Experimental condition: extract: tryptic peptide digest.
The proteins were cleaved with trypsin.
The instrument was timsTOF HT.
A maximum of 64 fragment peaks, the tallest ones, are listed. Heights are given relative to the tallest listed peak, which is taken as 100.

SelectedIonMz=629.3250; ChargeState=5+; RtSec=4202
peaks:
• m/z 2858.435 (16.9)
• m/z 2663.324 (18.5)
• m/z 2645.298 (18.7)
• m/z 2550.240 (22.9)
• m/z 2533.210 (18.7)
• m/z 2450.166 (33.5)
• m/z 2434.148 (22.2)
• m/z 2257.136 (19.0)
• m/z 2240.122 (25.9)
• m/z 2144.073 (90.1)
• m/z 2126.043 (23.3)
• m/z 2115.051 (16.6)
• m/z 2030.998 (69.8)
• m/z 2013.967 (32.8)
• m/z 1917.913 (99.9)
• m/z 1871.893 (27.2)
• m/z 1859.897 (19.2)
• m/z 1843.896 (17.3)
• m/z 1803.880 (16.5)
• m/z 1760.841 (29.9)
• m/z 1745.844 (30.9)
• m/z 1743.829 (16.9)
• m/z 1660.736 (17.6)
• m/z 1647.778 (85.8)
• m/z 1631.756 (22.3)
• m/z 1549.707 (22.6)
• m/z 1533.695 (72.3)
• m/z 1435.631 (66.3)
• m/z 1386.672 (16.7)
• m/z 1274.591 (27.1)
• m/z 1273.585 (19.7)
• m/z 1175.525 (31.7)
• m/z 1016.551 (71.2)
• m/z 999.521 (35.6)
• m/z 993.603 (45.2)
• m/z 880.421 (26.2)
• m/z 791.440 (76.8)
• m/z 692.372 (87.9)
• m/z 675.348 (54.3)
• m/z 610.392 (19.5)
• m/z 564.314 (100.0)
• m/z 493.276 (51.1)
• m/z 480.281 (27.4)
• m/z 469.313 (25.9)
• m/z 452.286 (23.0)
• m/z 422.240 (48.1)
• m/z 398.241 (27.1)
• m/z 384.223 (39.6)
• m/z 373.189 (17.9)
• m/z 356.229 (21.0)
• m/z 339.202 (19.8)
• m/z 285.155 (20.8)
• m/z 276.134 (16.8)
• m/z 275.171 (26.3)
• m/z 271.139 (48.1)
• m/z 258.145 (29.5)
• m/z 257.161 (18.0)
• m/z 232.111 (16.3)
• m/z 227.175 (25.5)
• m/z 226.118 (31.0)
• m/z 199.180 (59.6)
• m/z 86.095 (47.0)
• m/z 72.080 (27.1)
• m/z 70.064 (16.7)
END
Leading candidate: LLGNVLVC[Carbamidomethyl]VLAHHFGHDFN[Ammonia-loss]PQVQAAFQK
Estimated probability: 0.30
Observed mass: 3141.589 Da
Labelled peaks:
| m/z | ion |
|---|---|
| 70.064 | immonium P |
| 72.080 | immonium V |
| 86.095 | immonium L/I |
| 199.180 | a2 |
| 227.175 | b2 |
| 257.161 | y2-H2O |
| 258.145 | y2-NH3 |
| 271.139 | internal GNV |
| 275.171 | y2 |
| 285.155 | internal LGN |
| 373.189 | internal LVC[Carbamidomethyl] |
| 384.223 | internal LGNV |
| 398.241 | b4 |
| 422.240 | y3 |
| 480.281 | b5-NH3 |
| 493.276 | y4 |
| 564.314 | y5 |
| 610.392 | b6 |
| 675.348 | y6-NH3 |
| 692.372 | y6 |
| 791.440 | y7 |
| 1016.551 | y9 |
| 2434.148 | y21 |
| 2533.210 | y22 |